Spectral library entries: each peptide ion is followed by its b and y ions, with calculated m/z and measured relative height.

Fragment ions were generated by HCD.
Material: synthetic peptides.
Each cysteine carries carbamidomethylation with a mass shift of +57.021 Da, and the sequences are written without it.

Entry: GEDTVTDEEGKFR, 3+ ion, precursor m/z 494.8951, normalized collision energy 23
187.071 260 b2
302.098 70 b3
383.198 20 y6(2+)
403.146 40 b4
440.712 40 y7(2+)
491.235 360 y8(2+)
502.214 10 b5
507.304 20 y4
540.770 230 y9(2+)
591.293 240 y10(2+)
648.807 999 y11(2+)
765.389 10 y6
880.416 20 y7
981.464 40 y8

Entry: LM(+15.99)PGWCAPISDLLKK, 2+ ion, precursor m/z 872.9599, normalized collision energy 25
147.113 10 y1
261.127 70 b2
275.208 20 y2
501.376 10 y4
601.280 30 b5
742.900 999 y13(2+)
816.418 20 y14(2+)
832.348 10 b7
913.572 40 y8
984.609 30 y9
1144.639 60 y10
1330.719 10 y11
1484.793 150 y13

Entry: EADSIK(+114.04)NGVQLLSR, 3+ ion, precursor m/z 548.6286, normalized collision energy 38
175.119 190 y1
188.121 10 y3(2+)
201.087 60 b2
262.151 250 y2
316.114 20 b3
375.235 380 y3
403.146 20 b4
488.319 539 y4
564.828 30 y9(2+)
616.378 999 y5
715.446 70 y6
772.468 260 y7
886.510 300 y8
1128.648 70 y9

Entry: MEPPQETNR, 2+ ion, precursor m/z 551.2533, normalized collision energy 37
175.119 80 y1
261.090 110 b2
289.162 20 y2
372.685 809 y6(2+)
390.210 90 y3
421.212 999 y7(2+)
519.252 190 y4
647.311 230 y5
744.363 759 y6
841.416 509 y7

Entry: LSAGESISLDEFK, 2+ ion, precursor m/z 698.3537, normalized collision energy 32
147.113 90 y1
201.123 430 b2
272.160 30 b3
294.181 280 y2
329.182 70 b4
423.224 150 y3
458.225 60 b5
538.251 320 y4
545.257 60 b6
598.296 10 y11(2+)
651.335 250 y5
658.341 20 b7
738.367 999 y6
851.451 380 y7
938.483 919 y8
1067.526 210 y9
1124.547 719 y10
1195.584 569 y11
1282.616 340 y12